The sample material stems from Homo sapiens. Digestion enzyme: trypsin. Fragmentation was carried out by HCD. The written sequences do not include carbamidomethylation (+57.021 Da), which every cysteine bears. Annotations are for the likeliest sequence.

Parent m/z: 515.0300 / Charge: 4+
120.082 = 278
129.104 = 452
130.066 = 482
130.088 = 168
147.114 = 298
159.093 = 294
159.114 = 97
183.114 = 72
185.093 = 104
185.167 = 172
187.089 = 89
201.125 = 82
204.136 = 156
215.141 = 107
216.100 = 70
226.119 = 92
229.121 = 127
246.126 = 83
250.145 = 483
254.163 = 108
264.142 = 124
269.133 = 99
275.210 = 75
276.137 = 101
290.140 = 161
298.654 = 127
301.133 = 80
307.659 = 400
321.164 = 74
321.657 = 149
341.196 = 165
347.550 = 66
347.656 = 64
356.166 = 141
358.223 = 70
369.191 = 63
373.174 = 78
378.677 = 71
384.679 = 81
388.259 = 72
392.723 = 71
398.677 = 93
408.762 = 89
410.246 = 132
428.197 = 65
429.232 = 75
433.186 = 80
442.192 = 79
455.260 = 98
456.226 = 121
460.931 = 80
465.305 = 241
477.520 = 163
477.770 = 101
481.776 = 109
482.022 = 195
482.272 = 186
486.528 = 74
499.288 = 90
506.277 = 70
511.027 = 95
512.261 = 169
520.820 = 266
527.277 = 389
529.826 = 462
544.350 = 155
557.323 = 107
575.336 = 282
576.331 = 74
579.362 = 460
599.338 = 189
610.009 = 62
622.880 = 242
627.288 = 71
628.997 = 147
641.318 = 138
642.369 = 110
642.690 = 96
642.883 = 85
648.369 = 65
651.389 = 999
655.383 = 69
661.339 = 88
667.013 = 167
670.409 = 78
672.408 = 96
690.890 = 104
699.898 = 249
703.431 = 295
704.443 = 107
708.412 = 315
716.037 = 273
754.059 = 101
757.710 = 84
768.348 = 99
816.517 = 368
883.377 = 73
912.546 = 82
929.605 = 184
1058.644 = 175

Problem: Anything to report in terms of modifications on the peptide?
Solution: Negative.

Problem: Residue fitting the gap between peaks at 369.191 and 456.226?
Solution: gap=87.035; residue=serine (S); residue mass=87.032

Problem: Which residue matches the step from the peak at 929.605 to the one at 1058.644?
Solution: Gap: 129.039 | Match: glutamate (E) | Residue mass: 129.043

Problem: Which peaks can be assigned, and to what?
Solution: 129.104 [y1-H2O+], 130.088 [y1-NH3+], 147.114 [y1+], 159.093 [imm W], 185.093 [a2+], 201.125 [internal-VE-CO], 229.121 [internal-VE], 254.163 [internal-PR], 275.210 [y2+], 301.133 [internal-WN], 321.657 [b5++], 341.196 [a3+], 369.191 [b3+], 373.174 [internal-GSVE], 378.677 [b6++], 398.677 [b7-NH3++], 408.762 [y6++], 429.232 [internal-KNW], 442.192 [b8-NH3++], 456.226 [b4+], 465.305 [y7++], 520.820 [y8-H2O++], 527.277 [internal-PRSW], 529.826 [y8++], 557.323 [y4-H2O+], 575.336 [y4+], 579.362 [y9++], 622.880 [y10++], 641.318 [internal-PRSWN], 651.389 [y11++], 699.898 [y12-NH3++], 703.431 [y5+], 708.412 [y12++], 816.517 [y6+], 883.377 [b8-NH3+], 929.605 [y7+], 1058.644 [y8+]

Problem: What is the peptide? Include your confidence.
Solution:
- DPRSWNGSVEILKNWKK (0.99)

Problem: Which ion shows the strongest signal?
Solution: m/z 651.389 is identified as y11++, representing the last 11 residues (GSVEILKNWKK), charge 2+.

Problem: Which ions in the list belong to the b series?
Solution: b3, b4, b5 and b6.

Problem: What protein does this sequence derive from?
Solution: Protein-glutamine gamma-glutamyltransferase E (TGM3, Q08188), residues 246 to 262.

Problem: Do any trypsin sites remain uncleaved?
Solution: 3, C-terminal to R3, K13 and K16.